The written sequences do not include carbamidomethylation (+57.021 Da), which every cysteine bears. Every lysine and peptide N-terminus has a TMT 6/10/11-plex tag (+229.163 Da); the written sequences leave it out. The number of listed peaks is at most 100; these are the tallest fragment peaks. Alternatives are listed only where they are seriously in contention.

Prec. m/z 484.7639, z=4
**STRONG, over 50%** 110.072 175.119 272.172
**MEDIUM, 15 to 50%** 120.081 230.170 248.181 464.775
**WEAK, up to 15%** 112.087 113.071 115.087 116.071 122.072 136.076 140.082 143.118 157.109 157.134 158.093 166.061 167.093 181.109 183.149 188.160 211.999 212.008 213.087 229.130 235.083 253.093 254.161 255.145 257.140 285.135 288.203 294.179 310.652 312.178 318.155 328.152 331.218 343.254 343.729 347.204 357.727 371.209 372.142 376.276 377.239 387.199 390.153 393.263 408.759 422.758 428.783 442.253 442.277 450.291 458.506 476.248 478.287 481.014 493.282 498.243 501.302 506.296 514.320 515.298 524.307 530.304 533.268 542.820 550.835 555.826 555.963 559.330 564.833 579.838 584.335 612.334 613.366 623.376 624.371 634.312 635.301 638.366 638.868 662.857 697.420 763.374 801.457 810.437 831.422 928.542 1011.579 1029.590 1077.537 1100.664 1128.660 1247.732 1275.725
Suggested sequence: RTGGLVDTVFHHDPR (98%)
PTMs: only the fixed ones; Molecular formula: C82[13C]4H135N26[15N]O24; Monoisotopic mass: 1935.0278 Da; Precursor mass error: -0.7 ppm; Matched intensity: 65%; Cleavages seen: 8 of 14
Identified fragments:
imm H: 110.07
y(2): 272.17
y(1): 175.12
imm F: 120.08
b(7)++: 464.78
intact tag: 230.17
int. HD: 253.09
b(8)++: 515.30
y(1)-NH3: 158.09
b(9)++: 564.83
y(2)-NH3: 255.15
imm R-NH3: 112.09
b(8)-H2O++: 506.30
b(7): 928.54
a(10): 1247.73
b(4)-NH3: 584.34
b(5)-NH3: 697.42
y(2)-H2O: 254.16
b(8): 1029.59
b(10)++ isotope: 638.87
b(10)++: 638.37
b(9)-H2O++: 555.83
b(9): 1128.66
b(5)++: 357.73
int. FH: 285.14
int. HHD: 390.15
b(10): 1275.73
a(9): 1100.66
y(3): 387.20
int. DP: 213.09
y(1)-H2O: 157.11
b(8)-H2O: 1011.58
int. FH-CO: 257.14

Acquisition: The sample derives from Synechococcus elongatus PCC 7942 = FACHB-805. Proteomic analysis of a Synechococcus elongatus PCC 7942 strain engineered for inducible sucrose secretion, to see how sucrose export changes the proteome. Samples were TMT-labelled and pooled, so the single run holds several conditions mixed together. The sample: strain: PCC 7942. The digesting enzyme was trypsin. Acquisition was done on Q Exactive HF.